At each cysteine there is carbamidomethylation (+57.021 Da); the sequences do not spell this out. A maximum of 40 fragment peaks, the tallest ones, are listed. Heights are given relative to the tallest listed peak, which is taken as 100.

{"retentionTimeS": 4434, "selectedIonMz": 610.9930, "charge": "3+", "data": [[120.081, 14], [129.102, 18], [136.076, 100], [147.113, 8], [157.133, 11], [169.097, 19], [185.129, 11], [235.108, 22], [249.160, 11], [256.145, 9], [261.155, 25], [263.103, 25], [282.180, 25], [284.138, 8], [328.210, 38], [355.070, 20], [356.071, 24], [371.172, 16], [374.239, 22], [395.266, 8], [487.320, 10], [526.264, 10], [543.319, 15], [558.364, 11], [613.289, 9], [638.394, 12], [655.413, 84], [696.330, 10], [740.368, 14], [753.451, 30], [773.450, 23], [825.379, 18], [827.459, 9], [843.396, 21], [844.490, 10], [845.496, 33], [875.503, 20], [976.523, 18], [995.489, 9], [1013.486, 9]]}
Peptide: SPWIETEIGYPAIINK
How sure: almost certain, 99%
Matched intensity: 67%
Species: Mus musculus
Observed mass: 1829.957 Da
Residues the ladder does not order: S1-W3, I4-E5, T6-E7
Peaks accounted for: 147.11 = y1, 261.16 = y2, 374.24 = y3, 487.32 = y4, 558.36 = y5, 655.41 = y6, 328.21 = y6++, 875.50 = y8, 371.17 = b3, 613.29 = b5, 843.40 = b7, 1013.49 = b9, 129.10 = y1-H2O, 638.39 = y6-NH3, 696.33 = b6-H2O, 825.38 = b7-H2O, 995.49 = b9-H2O, 157.13 = int(AI-CO), 169.10 = int(PA), 185.13 = int(AI), 256.15 = int(PW-CO), 282.18 = int(PAI), 284.14 = int(PW), 395.27 = int(PAII), 526.26 = int(PWIE), 136.08 = imm(Y)

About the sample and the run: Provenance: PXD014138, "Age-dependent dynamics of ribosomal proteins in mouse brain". Sample: Mus musculus. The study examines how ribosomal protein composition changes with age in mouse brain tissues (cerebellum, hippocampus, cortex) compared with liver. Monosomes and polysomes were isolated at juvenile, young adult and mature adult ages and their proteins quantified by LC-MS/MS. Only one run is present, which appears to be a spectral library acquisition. Conditions of this sample: strain: CD-1 IGS. Enzymatic digestion was performed using trypsin. The measurements were made on Orbitrap Fusion.